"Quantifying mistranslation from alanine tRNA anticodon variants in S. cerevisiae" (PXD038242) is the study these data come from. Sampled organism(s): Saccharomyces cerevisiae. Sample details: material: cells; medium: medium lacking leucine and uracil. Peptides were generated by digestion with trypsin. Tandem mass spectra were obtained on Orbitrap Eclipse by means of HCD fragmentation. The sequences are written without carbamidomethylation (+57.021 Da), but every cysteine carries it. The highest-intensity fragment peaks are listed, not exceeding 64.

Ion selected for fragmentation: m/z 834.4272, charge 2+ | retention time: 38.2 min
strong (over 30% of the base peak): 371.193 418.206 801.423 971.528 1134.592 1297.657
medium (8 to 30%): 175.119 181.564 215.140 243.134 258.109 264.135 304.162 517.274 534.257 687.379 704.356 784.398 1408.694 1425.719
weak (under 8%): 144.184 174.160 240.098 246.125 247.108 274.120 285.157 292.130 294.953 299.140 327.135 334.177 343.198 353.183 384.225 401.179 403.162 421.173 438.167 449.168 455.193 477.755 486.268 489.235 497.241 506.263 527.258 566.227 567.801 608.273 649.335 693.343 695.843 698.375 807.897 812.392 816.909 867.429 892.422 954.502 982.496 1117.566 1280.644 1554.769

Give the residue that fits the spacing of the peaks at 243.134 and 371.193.
Observed difference: 128.059. Matching residue: glutamine (Q). Residue mass: 128.059.

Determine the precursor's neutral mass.
1666.840 Da, from (m/z − 1.00728) × 2.

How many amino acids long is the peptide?
12 residues.

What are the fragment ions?
| m/z | ion |
|---|---|
| 175.119 | y1 |
| 304.162 | y2 |
| 418.206 | y3 |
| 517.274 | y4 |
| 687.379 | y5 |
| 801.423 | y6 |
| 971.528 | y7 |
| 486.268 | y7++ |
| 1134.592 | y8 |
| 567.801 | y8++ |
| 1297.657 | y9 |
| 649.335 | y9++ |
| 1425.719 | y10 |
| 1554.769 | y11 |
| 243.134 | b2 |
| 371.193 | b3 |
| 534.257 | b4 |
| 867.429 | b6 |
| 401.179 | y3-NH3 |
| 784.398 | y6-NH3 |
| 954.502 | y7-NH3 |
| 477.755 | y7-NH3++ |
| 1117.566 | y8-NH3 |
| 1408.694 | y10-NH3 |
| 704.356 | y10-H2O++ |
| 353.183 | b3-H2O |
| 215.140 | a2 |
| 343.198 | a3 |
| 506.263 | a4 |
| 240.098 | internal EQ-H2O |
| 258.109 | internal EQ |
| 264.135 | internal QY-CO |
| 285.157 | internal K(+42.01)N |
| 292.130 | internal QY |
| 299.140 | internal YY-CO |
| 327.135 | internal YY |
| 334.177 | internal YK(+42.01) |
| 384.225 | internal NK(+42.01)V |
| 403.162 | internal EQY-H2O |
| 421.173 | internal EQY |
| 455.193 | internal QYY |
| 497.241 | internal YYK(+42.01) |

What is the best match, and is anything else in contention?
LEQYYK(+42.01)NK(+42.01)VNER (good)

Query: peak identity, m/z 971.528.
At m/z 971.528: y7, corresponding to the last 7 residues (KNKVNER), charge 1+.